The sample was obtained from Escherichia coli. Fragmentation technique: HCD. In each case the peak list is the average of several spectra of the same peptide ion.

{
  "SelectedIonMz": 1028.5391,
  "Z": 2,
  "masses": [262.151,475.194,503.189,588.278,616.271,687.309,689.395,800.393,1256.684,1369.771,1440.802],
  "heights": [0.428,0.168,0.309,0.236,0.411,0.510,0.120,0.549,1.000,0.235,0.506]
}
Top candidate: YSDHIALPVEIEKREEK [good, 90%]
Modified residues: none | Chemical formula: C91H146N24O30 | Share of listed intensity explained: 90% | Cleavages seen: 5 of 16 | From protein: Chaperone protein HtpG (htpG, P0A6Z3) | Residues: 200-216 | Protein's organism: Escherichia coli
Fragment annotation:
689.395 y5
1256.684 y10
1369.771 y11
1440.802 y12
503.189 b4
616.271 b5
687.309 b6
800.393 b7
475.194 a4
588.278 a5